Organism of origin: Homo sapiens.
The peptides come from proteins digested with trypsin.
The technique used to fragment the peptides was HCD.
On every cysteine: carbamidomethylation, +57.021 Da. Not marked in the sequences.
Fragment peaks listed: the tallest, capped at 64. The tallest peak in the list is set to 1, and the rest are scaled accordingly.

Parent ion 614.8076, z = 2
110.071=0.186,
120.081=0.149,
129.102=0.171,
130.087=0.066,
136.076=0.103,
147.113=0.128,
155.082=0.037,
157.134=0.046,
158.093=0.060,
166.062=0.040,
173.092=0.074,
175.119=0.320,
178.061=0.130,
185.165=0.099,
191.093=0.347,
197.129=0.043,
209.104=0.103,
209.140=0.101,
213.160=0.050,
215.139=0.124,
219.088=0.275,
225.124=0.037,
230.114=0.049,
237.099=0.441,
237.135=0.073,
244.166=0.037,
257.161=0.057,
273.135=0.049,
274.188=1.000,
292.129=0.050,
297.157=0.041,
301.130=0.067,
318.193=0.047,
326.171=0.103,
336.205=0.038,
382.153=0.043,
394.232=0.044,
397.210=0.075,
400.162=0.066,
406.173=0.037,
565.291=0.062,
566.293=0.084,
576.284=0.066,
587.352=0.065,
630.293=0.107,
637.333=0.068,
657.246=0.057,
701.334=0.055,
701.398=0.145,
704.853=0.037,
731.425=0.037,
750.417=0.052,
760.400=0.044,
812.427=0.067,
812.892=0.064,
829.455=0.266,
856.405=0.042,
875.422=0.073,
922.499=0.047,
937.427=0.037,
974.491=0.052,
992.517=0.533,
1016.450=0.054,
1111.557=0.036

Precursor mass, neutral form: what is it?
Mass (neutral) 1227.601 Da, computed as (m/z − 1.00728) × 2.

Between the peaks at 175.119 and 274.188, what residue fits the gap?
The difference is 99.069, which corresponds to valine (V), residue mass 99.068.

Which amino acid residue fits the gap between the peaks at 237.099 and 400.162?
The difference is 163.063, which corresponds to tyrosine (Y), residue mass 163.063.

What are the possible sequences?
(ac)-GHYQNVVDVR (prob. 99%)

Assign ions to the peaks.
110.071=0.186 Imm-H,
120.081=0.149 unassigned,
129.102=0.171 unassigned,
130.087=0.066 unassigned,
136.076=0.103 Imm-Y,
147.113=0.128 unassigned,
155.082=0.037 unassigned,
157.134=0.046 unassigned,
158.093=0.060 y_1-NH3,
166.062=0.040 unassigned,
173.092=0.074 unassigned,
175.119=0.320 y_1,
178.061=0.130 unassigned,
185.165=0.099 unassigned,
191.093=0.347 unassigned,
197.129=0.043 unassigned,
209.104=0.103 a_2,
209.140=0.101 unassigned,
213.160=0.050 unassigned,
215.139=0.124 unassigned,
219.088=0.275 b_2-H2O,
225.124=0.037 unassigned,
230.114=0.049 unassigned,
237.099=0.441 b_2,
237.135=0.073 unassigned,
244.166=0.037 unassigned,
257.161=0.057 y_2-NH3,
273.135=0.049 internal-HY-CO,
274.188=1.000 y_2,
292.129=0.050 internal-YQ,
297.157=0.041 unassigned,
301.130=0.067 internal-HY,
318.193=0.047 unassigned,
326.171=0.103 unassigned,
336.205=0.038 unassigned,
382.153=0.043 b_3-H2O,
394.232=0.044 unassigned,
397.210=0.075 unassigned,
400.162=0.066 b_3,
406.173=0.037 internal-YQN,
565.291=0.062 y_9++,
566.293=0.084 unassigned,
576.284=0.066 unassigned,
587.352=0.065 y_5,
630.293=0.107 unassigned,
637.333=0.068 unassigned,
657.246=0.057 unassigned,
701.334=0.055 unassigned,
701.398=0.145 y_6,
704.853=0.037 unassigned,
731.425=0.037 unassigned,
750.417=0.052 unassigned,
760.400=0.044 unassigned,
812.427=0.067 y_7-NH3,
812.892=0.064 unassigned,
829.455=0.266 y_7,
856.405=0.042 unassigned,
875.422=0.073 unassigned,
922.499=0.047 unassigned,
937.427=0.037 unassigned,
974.491=0.052 unassigned,
992.517=0.533 y_8,
1016.450=0.054 unassigned,
1111.557=0.036 y_9-H2O

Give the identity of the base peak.
Peak m/z 274.188 -> y_2: the last 2 residues (VR), charge 1+.

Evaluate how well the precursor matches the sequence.
The error is +0.8 ppm relative to the theoretical m/z of 614.8071.